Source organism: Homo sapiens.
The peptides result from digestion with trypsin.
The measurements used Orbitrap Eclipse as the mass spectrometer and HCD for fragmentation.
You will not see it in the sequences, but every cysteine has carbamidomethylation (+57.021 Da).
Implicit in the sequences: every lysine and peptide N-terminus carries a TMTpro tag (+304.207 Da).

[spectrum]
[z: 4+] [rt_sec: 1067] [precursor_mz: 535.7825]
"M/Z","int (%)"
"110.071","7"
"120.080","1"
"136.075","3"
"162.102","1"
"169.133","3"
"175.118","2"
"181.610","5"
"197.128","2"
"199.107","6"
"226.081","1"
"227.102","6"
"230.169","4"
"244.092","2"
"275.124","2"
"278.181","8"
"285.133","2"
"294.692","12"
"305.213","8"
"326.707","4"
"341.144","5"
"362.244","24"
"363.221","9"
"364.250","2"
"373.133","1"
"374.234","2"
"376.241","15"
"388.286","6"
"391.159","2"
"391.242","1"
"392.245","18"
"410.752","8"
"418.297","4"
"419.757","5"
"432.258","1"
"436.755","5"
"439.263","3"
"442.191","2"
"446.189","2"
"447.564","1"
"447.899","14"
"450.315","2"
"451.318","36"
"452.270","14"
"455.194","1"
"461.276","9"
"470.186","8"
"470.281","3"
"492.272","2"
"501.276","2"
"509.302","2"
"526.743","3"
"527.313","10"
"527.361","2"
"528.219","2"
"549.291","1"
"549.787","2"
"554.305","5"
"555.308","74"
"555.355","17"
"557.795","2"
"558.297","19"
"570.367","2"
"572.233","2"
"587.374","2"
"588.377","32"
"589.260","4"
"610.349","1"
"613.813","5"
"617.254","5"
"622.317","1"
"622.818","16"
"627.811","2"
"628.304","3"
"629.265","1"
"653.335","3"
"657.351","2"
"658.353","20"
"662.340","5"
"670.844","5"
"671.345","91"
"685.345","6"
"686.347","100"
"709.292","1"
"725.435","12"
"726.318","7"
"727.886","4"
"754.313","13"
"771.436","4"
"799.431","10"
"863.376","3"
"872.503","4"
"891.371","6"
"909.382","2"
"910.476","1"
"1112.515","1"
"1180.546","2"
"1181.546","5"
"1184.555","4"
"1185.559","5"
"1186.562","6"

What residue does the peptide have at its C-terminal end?
K (lysine).

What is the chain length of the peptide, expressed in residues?
The peptide has 12 residues.

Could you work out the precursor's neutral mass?
In daltons, 2139.101, from (m/z − 1.00728) × 4.

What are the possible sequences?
{"SYMIPENEFHHK": 0.99}

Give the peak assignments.
110.071 Imm-H; 120.080 Imm-F; 136.075 Imm-Y; 199.107 internal PE-CO; 226.081 internal EN-H2O; 227.102 internal PE; 244.092 internal EN; 275.124 internal HH; 285.133 internal FH; 294.692 y2^2; 305.213 intact tag; 341.144 internal PEN; 363.221 y3^2; 364.250 a1; 373.133 internal ENE; 391.159 internal NEF; 392.245 b1; 436.755 y4^2; 447.899 y8^3; 451.318 y1; 470.186 internal PENE; 492.272 y5-H2O^2; 501.276 y5^2; 527.313 a2; 528.219 internal NEFH; 549.291 y6-H2O^2; 549.787 y6-NH3^2; 555.308 b2; 558.297 y6^2; 570.367 y2-H2O; 588.377 y2; 613.813 y7-H2O^2; 617.254 internal PENEF; 622.818 y7^2; 658.353 a3; 662.340 y8-H2O^2; 671.345 y8^2; 686.347 b3; 725.435 y3; 727.886 y9^2; 754.313 internal PENEFH; 771.436 a4; 799.431 b4; 872.503 y4

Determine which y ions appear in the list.
y1, y2, y3, y4, y5, y6, y7, y8 and y9.

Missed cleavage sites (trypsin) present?
Count: 0.

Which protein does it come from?
THO complex subunit 2 (THOC2, Q8NI27), residues 1178 to 1189.